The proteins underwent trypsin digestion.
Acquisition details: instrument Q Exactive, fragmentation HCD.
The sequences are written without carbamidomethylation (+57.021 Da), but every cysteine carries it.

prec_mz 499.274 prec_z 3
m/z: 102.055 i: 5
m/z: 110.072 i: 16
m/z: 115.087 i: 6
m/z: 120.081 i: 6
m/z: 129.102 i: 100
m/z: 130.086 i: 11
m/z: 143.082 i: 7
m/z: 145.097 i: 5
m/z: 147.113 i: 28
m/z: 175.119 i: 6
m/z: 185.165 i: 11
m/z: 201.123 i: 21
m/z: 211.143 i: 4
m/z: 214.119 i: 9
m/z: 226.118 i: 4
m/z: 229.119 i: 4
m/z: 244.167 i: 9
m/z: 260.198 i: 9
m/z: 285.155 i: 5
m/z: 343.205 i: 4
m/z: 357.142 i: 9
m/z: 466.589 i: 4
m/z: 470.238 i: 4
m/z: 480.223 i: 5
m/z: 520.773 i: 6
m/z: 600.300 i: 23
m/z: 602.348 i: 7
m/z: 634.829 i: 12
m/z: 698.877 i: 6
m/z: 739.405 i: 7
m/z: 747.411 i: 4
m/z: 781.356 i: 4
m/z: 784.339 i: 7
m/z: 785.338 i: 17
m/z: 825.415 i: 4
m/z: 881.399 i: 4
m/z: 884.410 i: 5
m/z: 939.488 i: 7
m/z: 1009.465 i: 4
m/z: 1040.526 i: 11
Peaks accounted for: 147.113 y1 +K, 260.198 y2 +I, 244.167 y4^2 +VQ, 602.348 y5 +D, 739.405 y6 +H, 939.488 y8 +AE, 1040.526 y9 +T, 520.773 y9^2, 634.829 y11^2 +DI, 698.877 y12^2 +K, 129.102 y1-H2O, 130.086 y1-NH3, 211.143 b2-NH3, 480.223 internal HDVQ, 102.055 imm(E), 110.072 imm(H)
Assignment: VKDITAEHDVQIK
Probability correct: 0.99
Close rivals: n/a
PTMs: none
Formula: C65H110N18O22
Calculated monoisotopic mass: 1494.8042 Da
Bonds covered: 9 of 12
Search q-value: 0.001
Neutral mass: 1494.800 Da
Residues whose order the peaks leave open: D3-I4, A6-E7, V10-Q11